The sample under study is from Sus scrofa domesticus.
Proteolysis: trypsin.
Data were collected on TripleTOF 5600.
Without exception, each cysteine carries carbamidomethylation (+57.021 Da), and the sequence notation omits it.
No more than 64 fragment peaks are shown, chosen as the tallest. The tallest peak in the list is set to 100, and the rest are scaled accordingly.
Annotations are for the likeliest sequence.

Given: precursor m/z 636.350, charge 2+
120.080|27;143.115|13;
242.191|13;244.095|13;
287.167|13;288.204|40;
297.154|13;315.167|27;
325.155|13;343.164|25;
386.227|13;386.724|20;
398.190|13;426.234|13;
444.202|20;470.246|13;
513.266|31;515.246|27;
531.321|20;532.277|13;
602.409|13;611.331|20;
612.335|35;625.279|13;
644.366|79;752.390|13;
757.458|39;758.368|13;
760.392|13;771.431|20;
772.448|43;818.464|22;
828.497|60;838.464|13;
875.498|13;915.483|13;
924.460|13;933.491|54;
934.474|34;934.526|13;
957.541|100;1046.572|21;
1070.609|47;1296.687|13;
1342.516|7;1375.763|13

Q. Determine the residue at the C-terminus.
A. R, arginine.

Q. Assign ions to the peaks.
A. y2 +LR (288.204); y5 +LQD (644.366); y6 +L (757.458); y7 +A (828.497); y8 +E (957.541); y9 +L (1070.609); b3 +NSL (315.167); b5 +EA (515.246); b3-H2O (297.154); a3 (287.167); int QD (244.095)

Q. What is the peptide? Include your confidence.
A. NSLEALLQDLR
Match probability: 99%
Lower-ranked matches: n/a

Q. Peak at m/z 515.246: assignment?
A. m/z 515.246 is due to b5, that is, the first 5 residues (NSLEA), charge 1+.

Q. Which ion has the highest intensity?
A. Identity of m/z 957.541: y8 - the last 8 residues (EALLQDLR), charge 1+.

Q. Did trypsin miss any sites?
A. No site was missed.